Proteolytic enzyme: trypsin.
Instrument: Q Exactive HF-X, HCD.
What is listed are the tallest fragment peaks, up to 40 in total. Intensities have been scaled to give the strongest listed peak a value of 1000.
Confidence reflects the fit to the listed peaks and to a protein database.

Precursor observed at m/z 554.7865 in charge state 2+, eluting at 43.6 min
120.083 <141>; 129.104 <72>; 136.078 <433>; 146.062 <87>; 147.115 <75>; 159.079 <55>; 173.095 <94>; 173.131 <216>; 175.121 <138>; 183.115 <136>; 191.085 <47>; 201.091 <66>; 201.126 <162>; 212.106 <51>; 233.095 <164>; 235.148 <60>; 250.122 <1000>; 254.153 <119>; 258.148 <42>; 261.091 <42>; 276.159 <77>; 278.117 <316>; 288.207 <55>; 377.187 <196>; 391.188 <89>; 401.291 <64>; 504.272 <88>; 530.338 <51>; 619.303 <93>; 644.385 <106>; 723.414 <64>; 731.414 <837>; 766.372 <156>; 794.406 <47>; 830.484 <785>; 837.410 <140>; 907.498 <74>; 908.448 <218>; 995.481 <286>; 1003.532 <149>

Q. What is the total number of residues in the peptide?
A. Residues: 10.

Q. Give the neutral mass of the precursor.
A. The m/z less the proton mass (1.00728), all multiplied by 2, is 1107.558 Da.

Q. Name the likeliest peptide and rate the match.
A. ISAAFDIDEK
How sure: very high

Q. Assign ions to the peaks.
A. 147.115 (y1), 276.159 (y2), 391.188 (y3), 504.272 (y4), 619.303 (y5), 766.372 (y6), 837.410 (y7), 908.448 (y8), 995.481 (y9), 201.126 (b2), 129.104 (y1-H2O), 258.148 (y2-H2O), 183.115 (b2-H2O), 254.153 (b3-H2O), 173.131 (a2), 120.083 (immonium F)
Looks chimeric with: NYVSNELLR, 2+, precursor 554.30. Ions: 175.121 (y1), 278.117 (b2), 288.207 (y2), 377.187 (b3), 401.291 (y3), 530.338 (y4), 644.385 (y5), 731.414 (y6), 830.484 (y7)